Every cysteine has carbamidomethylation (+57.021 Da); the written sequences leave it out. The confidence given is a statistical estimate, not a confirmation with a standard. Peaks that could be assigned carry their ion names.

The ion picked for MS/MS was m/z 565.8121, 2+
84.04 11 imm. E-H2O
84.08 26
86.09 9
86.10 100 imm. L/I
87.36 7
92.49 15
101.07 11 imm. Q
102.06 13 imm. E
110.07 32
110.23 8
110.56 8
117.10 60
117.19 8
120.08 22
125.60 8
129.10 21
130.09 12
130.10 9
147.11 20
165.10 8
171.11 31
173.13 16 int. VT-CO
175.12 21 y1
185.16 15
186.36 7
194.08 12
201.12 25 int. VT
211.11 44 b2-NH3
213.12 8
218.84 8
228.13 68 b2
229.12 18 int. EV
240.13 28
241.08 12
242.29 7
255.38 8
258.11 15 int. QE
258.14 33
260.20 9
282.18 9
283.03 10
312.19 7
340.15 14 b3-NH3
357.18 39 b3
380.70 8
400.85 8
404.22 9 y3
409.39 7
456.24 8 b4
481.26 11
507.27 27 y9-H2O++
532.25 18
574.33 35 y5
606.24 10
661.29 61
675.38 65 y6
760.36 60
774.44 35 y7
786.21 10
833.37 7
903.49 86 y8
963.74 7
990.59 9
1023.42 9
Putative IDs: {"VQEVTGLQTR": "confident"}
PTMs: none; Calculated monoisotopic mass: 1129.6091 Da; Mass error: +0.5 ppm; Matched intensity: 49%; Protein match: Ribosome binding protein 1b (LOC115581698, A0A671V3Q8); Protein positions: 324-333; Protein's organism: Sparus aurata; Order not shown by the fragments: V1-Q2, G6-L7, Q8-T9
Probable second peptide in the scan: LGSLVENNER (2+), giving 171.11 (b2) | 258.14 (b3) | 532.25 (y4) | 661.29 (y5) | 760.36 (y6)

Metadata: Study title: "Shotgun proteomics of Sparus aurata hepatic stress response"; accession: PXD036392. The sample was prepared from Sparus aurata. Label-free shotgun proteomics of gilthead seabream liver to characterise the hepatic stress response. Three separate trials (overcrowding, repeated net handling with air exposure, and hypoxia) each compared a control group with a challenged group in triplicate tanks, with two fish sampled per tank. Experimental condition: material: liver; trial: net handling; time: 45 days. The sample was digested using trypsin. Note that the instrument was Q Exactive.